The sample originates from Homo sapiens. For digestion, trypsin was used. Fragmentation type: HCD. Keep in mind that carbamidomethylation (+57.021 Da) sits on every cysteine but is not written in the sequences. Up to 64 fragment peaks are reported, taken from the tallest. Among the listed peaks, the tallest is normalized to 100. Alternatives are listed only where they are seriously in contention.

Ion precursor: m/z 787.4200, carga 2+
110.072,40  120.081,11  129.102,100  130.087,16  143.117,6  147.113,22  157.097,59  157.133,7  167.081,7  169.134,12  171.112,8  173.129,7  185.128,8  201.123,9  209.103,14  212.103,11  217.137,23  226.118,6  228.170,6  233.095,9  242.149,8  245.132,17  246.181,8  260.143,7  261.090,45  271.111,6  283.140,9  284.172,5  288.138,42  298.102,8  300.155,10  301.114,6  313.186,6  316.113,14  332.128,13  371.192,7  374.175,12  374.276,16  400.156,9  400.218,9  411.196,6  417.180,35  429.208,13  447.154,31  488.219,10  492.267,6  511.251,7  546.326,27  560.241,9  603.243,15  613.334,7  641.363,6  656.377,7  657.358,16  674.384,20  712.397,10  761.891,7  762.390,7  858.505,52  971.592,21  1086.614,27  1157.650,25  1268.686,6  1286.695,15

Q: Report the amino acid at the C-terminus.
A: Lysine (K)

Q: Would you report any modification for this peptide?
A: Yes. Present: carbamylation on the N-terminus.

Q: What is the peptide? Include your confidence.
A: [Carbamyl]-LMEADIAIQGDKVK
Reliability: 99%
Other contenders: none close

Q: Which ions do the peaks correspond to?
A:
* 129.10 = a1
* 130.09 = y1-NH3
* 147.11 = y1
* 157.10 = b1
* 157.13 = internal IA-CO
* 185.13 = internal IA
* 228.17 = y2-H2O
* 233.10 = internal ME-CO
* 242.15 = internal IQ
* 246.18 = y2
* 260.14 = a2
* 261.09 = internal ME
* 288.14 = b2
* 298.10 = internal EAD-H2O
* 300.16 = internal ADI
* 301.11 = internal QGD
* 313.19 = internal AIQ
* 316.11 = internal EAD
* 332.13 = internal MEA
* 371.19 = internal ADIA
* 374.28 = y3
* 400.22 = internal GDKV
* 417.18 = b3
* 429.21 = internal QGDK
* 447.15 = internal MEAD
* 488.22 = b4
* 546.33 = y5
* 603.24 = b5
* 656.38 = y6-H2O
* 657.36 = y6-NH3
* 674.38 = y6
* 858.51 = y8
* 971.59 = y9
* 1086.61 = y10
* 1157.65 = y11
* 1268.69 = y12-H2O
* 1286.70 = y12

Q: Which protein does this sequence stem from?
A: Spectrin beta chain, erythrocytic (SPTB, P11277), residues 572 to 585.

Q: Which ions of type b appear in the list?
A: b1, b2, b3, b4 and b5.